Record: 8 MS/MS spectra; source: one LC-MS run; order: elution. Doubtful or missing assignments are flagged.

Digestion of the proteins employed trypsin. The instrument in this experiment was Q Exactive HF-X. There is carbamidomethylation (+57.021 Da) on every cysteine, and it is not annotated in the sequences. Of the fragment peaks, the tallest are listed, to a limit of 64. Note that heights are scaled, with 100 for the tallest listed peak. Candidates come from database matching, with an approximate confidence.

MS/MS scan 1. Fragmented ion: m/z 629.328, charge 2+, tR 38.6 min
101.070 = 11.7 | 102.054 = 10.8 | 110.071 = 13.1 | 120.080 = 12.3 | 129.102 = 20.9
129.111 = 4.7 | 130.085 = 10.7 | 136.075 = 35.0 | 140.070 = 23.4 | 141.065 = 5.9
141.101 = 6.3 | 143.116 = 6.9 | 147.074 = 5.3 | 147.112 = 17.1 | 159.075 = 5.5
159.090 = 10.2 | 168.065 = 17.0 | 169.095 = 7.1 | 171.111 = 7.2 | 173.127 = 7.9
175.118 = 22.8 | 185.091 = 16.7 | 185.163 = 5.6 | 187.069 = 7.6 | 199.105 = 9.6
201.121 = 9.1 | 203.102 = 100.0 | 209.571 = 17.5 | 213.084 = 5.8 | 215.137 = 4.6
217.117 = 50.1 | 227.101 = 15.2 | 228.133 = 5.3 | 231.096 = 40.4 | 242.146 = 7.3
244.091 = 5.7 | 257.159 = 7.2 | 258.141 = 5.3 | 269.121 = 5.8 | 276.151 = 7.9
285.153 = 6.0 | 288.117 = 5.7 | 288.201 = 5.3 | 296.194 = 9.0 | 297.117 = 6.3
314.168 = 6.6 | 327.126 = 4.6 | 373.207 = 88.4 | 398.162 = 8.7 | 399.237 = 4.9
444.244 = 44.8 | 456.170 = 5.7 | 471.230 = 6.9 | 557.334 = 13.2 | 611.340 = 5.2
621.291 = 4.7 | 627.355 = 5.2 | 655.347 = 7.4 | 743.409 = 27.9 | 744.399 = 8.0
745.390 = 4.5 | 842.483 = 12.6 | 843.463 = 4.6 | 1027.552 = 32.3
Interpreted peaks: 203.102 = a2, 373.207 = y3, 444.244 = y4, 231.096 = b2, 1027.552 = y10, 743.409 = y6, 129.102 = y1-H2O, 147.112 = y1, 227.101 = int. PE, 557.334 = y5, 842.483 = y7, 102.054 = E immonium, 130.085 = y1-NH3, 159.090 = W immonium, 199.105 = int. PE-CO, 398.162 = b5-H2O, 276.151 = y2, 187.069 = int. EG, 171.111 = int. AV, 169.095 = int. AP, 143.116 = int. AV-CO, 141.101 = int. AP-CO, 285.153 = int. GGAV, 213.084 = b2-H2O, 244.091 = int. EGG, 288.117 = b3, 159.075 = int. EG-CO, 258.141 = y2-H2O, 228.133 = int. GAV, 399.237 = int. VWL, 327.126 = b4-H2O
Interpretation: TEGGAVWLAPEK, very strong
Formula: C57H88N14O18
Theoretical neutral mass: 1256.6401 Da
Bond coverage: 9 of 11
Measured neutral mass: 1256.641 Da

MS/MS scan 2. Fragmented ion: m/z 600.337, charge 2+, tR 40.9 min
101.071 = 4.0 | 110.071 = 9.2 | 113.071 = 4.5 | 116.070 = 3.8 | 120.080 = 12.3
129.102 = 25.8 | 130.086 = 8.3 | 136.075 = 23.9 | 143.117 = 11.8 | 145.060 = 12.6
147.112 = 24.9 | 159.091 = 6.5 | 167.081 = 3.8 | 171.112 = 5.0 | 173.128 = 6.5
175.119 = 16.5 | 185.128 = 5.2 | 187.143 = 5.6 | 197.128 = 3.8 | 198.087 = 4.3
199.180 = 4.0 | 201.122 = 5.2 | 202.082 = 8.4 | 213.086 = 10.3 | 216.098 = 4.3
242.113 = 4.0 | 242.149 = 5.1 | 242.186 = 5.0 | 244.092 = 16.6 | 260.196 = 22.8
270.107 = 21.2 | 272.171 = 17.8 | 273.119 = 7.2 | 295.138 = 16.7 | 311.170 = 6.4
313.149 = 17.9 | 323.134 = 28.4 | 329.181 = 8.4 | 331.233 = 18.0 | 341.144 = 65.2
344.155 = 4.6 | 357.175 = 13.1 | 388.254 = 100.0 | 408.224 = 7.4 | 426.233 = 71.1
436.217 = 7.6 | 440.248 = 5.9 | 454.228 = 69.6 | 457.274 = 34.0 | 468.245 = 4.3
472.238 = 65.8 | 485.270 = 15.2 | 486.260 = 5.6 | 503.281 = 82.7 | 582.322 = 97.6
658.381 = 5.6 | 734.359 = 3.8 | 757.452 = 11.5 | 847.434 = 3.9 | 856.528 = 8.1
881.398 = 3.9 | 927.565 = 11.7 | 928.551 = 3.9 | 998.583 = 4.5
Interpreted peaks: 175.119 = y1, 927.565 = y8, 757.452 = y6, 202.082 = b2, 856.528 = y7, 273.119 = b3, 658.381 = y5, 344.155 = b4, 998.583 = y9, 101.071 = Q immonium
Interpretation: NSAAVVQLIER, strong
Formula: C51H90N16O17
Theoretical neutral mass: 1198.6670 Da
Bond coverage: 6 of 10
Measured neutral mass: 1198.659 Da

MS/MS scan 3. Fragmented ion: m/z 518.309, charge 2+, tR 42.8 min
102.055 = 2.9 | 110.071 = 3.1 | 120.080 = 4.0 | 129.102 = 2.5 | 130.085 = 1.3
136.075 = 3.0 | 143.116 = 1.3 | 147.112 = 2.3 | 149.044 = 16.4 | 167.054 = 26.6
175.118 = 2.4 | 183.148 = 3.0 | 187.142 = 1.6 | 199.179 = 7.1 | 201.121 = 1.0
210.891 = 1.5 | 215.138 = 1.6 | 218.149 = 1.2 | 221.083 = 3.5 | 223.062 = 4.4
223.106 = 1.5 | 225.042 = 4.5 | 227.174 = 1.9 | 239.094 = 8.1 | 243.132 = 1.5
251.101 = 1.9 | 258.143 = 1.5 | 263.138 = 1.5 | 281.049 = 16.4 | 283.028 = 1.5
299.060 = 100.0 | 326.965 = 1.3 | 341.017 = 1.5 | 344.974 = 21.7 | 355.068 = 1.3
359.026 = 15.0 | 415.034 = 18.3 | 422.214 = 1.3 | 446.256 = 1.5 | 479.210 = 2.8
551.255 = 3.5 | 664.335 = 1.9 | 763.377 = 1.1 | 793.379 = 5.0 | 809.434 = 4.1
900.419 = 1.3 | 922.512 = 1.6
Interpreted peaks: 199.179 = a2, 809.434 = y7, 136.075 = Y immonium, 129.102 = y1-H2O, 147.112 = y1, 227.174 = b2, 922.512 = y8, 446.256 = y4, 130.085 = y1-NH3, 218.149 = y2, 201.121 = y2-NH3
Interpretation: ILSYIDIAK, strong
Formula: C49H82N10O14
Theoretical neutral mass: 1034.6012 Da
Bond coverage: 5 of 8
Measured neutral mass: 1034.603 Da

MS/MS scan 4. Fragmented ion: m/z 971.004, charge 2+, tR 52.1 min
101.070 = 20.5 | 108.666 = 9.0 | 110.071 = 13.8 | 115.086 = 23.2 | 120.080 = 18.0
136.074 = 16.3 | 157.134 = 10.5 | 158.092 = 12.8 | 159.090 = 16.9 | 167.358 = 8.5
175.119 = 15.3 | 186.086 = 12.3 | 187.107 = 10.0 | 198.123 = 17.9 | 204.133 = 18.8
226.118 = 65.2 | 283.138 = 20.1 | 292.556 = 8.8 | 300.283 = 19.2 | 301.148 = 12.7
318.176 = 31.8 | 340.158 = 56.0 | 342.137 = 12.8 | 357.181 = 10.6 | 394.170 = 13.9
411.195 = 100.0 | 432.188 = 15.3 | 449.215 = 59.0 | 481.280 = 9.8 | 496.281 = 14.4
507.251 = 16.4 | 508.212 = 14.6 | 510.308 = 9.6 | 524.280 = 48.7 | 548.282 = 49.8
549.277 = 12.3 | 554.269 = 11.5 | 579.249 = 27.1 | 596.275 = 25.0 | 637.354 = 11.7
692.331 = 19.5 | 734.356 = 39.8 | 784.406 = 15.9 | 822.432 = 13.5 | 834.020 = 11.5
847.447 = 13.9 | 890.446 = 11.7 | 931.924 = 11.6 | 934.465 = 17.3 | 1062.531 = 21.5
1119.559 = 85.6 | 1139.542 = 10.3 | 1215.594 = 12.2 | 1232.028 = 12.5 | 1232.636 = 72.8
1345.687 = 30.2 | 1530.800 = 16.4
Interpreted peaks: 411.195 = b4, 1119.559 = y11, 1232.636 = y12, 226.118 = int. PQ, 449.215 = y4, 340.158 = int. PQN, 548.282 = y5, 524.280 = int. PQNAI, 734.356 = y6, 318.176 = y3, 579.249 = b6-NH3, 596.275 = b6, 1062.531 = y10, 101.070 = Q immonium, 283.138 = b3, 692.331 = b7-NH3, 204.133 = y2, 198.123 = int. PQ-CO, 934.465 = y8, 159.090 = W immonium, 1530.800 = y15, 432.188 = y4-NH3, 508.212 = b5-NH3, 847.447 = y7, 394.170 = b4-NH3, 822.432 = b8, 158.092 = a2, 301.148 = y3-NH3, 186.086 = b2, 187.107 = y2-NH3
Interpretation: NAPQNAIIGGASLWVMNGK, very strong
Formula: C85H137N25O25S
Theoretical neutral mass: 1939.9938 Da
Bond coverage: 14 of 18
Measured neutral mass: 1939.993 Da

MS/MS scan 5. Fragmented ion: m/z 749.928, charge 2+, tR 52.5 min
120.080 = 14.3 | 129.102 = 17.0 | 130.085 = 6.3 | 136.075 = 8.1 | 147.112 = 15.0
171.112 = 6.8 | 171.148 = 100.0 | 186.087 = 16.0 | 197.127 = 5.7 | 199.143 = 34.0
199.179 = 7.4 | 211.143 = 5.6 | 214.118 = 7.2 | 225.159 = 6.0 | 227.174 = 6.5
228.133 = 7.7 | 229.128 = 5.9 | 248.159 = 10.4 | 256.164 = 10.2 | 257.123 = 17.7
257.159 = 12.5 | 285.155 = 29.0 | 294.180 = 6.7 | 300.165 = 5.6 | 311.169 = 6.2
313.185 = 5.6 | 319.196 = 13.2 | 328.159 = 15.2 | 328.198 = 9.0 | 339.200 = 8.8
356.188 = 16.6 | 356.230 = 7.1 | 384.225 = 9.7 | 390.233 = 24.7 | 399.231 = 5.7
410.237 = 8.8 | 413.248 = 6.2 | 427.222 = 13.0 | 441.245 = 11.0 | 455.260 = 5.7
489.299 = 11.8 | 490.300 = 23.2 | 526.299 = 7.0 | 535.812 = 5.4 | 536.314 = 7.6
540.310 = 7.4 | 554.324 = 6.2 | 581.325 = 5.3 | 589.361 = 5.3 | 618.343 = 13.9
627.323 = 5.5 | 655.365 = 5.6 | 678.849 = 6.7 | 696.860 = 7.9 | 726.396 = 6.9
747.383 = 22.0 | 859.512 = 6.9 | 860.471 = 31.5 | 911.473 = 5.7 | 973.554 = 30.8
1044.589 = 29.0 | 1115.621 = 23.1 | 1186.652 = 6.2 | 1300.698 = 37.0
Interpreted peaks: 171.148 = a2, 1300.698 = y14, 199.143 = b2, 860.471 = y8, 973.554 = y9, 1044.589 = y10, 285.155 = int. VGGA, 390.233 = y4, 1115.621 = y11, 747.383 = y7, 257.123 = int. GGAA, 129.102 = y1-H2O, 186.087 = int. GGA, 147.112 = y1, 618.343 = y6, 319.196 = y3, 489.299 = y5, 248.159 = y2, 256.164 = b3, 384.225 = b5, 199.179 = int. LL-CO, 214.118 = int. VGG, 356.230 = a5, 526.299 = b7, 171.112 = int. VA, 227.174 = int. LL, 130.085 = y1-NH3, 1186.652 = y12, 455.260 = b6, 313.185 = b4
Interpretation: VVGGAAALLEEVAATK, very strong
Formula: C66H115N17O22
Theoretical neutral mass: 1497.8403 Da
Bond coverage: 14 of 15
Measured neutral mass: 1497.841 Da

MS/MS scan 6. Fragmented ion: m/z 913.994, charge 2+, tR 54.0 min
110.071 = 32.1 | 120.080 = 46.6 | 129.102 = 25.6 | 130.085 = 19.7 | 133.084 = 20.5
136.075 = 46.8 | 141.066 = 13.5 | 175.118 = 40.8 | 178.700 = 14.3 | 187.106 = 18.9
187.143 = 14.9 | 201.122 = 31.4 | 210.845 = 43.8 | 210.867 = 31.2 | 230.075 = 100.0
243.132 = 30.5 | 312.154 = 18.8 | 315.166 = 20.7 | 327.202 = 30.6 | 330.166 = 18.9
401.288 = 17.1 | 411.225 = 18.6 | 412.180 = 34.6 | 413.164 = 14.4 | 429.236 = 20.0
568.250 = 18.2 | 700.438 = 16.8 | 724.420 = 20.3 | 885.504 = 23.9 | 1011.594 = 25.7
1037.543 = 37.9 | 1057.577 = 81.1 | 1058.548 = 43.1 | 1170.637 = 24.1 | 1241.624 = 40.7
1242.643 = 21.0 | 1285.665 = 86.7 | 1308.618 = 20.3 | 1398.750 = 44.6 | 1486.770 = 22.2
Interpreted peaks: 1285.665 = y10, 120.080 = F immonium, 1398.750 = y11, 175.118 = y1, 1037.543 = y8, 110.071 = H immonium, 243.132 = b2, 724.420 = y5, 429.236 = b4, 330.166 = b3, 312.154 = b3-H2O, 411.225 = b4-H2O, 401.288 = y3
Interpretation: LESVIFTPTDWHLLR, very strong
Formula: C86H131N21O23
Theoretical neutral mass: 1825.9727 Da
Bond coverage: 8 of 14
Measured neutral mass: 1825.973 Da

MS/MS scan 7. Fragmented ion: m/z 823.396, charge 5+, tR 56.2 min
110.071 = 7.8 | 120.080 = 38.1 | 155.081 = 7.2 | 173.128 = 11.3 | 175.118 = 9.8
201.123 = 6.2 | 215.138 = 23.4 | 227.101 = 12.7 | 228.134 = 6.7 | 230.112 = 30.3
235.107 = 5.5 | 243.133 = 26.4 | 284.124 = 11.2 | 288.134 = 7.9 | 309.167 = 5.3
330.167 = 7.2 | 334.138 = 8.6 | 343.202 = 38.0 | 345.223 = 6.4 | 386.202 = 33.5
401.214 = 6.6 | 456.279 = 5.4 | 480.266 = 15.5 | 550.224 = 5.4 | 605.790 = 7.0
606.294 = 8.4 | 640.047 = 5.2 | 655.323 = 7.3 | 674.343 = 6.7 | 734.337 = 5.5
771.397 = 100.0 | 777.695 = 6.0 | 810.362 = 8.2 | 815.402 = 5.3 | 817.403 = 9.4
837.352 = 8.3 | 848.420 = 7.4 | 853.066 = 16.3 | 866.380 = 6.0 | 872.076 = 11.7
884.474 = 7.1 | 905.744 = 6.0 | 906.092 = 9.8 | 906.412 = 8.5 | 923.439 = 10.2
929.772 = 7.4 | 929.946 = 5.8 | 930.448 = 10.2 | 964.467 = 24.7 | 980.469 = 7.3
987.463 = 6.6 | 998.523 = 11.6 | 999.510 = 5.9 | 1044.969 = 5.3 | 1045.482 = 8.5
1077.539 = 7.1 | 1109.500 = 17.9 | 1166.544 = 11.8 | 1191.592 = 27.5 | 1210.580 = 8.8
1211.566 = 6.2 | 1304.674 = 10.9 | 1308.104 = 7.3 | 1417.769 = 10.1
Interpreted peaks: 771.397 = y7, 120.080 = F immonium, 343.202 = y3, 386.202 = y7^2, 230.112 = int. ATG, 243.133 = b2, 215.138 = a2, 1109.500 = y19^2, 853.066 = y22^3, 480.266 = y4, 227.101 = int. PE, 872.076 = y23^3, 998.523 = y9, 284.124 = int. GPE, 930.448 = y16^2+i, 175.118 = y1, 1210.580 = b11-H2O, 334.138 = int. FGE, 110.071 = H immonium, 848.420 = y15^2, 155.081 = int. GP, 884.474 = y8, 674.343 = y6, 228.134 = int. LN, 987.463 = y17^2, 905.744 = y24^3, 777.695 = y20^3, 929.946 = y16^2, 235.107 = int. FS, 1044.969 = y18^2, 309.167 = y5^2
Interpretation: IETFFGELGFSVATGPEIEDDYHNFDALNIPGHHPAR, strong
Formula: C187H266N48O58
Theoretical neutral mass: 4111.9341 Da
Bond coverage: 18 of 36
Measured neutral mass: 4111.944 Da

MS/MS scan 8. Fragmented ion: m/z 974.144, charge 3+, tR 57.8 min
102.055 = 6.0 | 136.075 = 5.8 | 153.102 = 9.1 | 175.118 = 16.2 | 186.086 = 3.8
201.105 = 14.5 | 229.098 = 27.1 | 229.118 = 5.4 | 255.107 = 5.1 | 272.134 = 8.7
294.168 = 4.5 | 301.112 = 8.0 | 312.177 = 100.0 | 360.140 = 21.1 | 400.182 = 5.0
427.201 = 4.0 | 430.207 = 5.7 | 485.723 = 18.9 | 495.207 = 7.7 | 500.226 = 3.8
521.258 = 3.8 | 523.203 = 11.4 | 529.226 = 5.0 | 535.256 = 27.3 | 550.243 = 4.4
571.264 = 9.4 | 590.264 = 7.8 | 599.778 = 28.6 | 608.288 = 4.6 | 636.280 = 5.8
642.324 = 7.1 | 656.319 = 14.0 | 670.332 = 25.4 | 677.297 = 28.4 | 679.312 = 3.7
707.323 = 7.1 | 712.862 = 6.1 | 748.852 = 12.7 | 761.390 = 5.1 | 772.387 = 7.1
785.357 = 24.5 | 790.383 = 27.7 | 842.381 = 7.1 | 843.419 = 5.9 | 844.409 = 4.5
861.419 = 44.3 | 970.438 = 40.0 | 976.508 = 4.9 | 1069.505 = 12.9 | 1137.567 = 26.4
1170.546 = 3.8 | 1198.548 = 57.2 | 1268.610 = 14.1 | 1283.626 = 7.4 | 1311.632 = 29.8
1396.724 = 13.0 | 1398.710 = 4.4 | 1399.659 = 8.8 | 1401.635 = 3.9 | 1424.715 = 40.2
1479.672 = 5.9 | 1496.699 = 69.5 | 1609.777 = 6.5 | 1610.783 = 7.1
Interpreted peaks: 312.177 = y2, 1496.699 = y12, 861.419 = y7, 1424.715 = b13, 677.297 = y5, 790.383 = y6, 229.098 = int. PM, 1137.567 = y9, 360.140 = int. PMM, 175.118 = y1, 201.105 = int. PM-CO, 1268.610 = y10, 1396.724 = a13, 748.852 = y12^2, 523.203 = int. PMMY, 1399.659 = y11, 272.134 = b2, 590.264 = y4, 707.323 = int. PMMYLA, 712.862 = b13^2, 1479.672 = y12-NH3, 843.419 = y7-H2O, 136.075 = Y immonium, 255.107 = b2-NH3, 761.390 = b14^2, 294.168 = y2-H2O, 427.201 = y3, 186.086 = int. GQ
Interpretation: DRPM(+15.99)AVNGQVVIQPMMYLALSYDHR, moderate; DRPM(+15.99)AVNGQVVQIPMMYLALSYDHR, very weak
Two adjacent residues could be the other way round.
Measured neutral mass: 2919.410 Da